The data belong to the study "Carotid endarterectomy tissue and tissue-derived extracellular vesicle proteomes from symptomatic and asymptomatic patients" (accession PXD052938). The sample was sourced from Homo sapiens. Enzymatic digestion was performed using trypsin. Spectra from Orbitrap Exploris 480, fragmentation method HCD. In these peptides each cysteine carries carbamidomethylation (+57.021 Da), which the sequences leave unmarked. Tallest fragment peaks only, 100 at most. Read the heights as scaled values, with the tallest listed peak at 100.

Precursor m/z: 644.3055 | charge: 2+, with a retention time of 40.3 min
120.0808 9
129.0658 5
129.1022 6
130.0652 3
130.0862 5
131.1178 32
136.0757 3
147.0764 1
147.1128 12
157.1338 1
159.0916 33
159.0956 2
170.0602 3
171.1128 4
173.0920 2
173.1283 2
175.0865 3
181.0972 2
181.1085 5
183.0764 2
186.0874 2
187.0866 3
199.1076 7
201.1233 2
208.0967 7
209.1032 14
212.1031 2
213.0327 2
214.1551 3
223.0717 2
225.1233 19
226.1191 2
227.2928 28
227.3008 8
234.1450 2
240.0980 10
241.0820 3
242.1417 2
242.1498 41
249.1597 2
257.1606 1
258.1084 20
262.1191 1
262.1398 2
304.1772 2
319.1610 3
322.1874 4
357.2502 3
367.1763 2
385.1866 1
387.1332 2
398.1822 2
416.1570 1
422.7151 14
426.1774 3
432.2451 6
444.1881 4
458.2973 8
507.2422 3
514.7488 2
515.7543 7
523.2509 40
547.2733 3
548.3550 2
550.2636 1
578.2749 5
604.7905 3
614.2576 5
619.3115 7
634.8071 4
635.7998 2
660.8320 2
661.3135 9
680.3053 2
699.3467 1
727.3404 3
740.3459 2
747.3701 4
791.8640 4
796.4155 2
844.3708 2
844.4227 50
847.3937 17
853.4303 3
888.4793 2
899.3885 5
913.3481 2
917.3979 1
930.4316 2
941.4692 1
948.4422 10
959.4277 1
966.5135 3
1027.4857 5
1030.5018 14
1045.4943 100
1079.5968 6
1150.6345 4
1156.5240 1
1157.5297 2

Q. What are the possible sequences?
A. EQWPQ(+0.98)CPTIK, probable

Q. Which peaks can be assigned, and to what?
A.
mz,ion
844.4227,y7
159.0916,Imm-W
258.1084,b2
422.7151,y7^2
1030.5018,y8
147.1128,y1
240.0980,b2-H2O
458.2973,y4
515.7543,y8^2
129.1022,y1-H2O
130.0862,y1-NH3
444.1881,b3
747.3701,y6
426.1774,b3-H2O
241.0820,b2-NH3
507.2422,y8-NH3^2
387.1332,int. PQ(+0.98)C

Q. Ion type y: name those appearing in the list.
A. y1, y4, y6, y7 and y8.

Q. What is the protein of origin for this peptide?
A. Cathepsin B (CTSB, P07858), residues 88 to 97.

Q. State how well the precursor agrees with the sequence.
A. A theoretical m/z of 644.3055 puts the error at -0.1 ppm.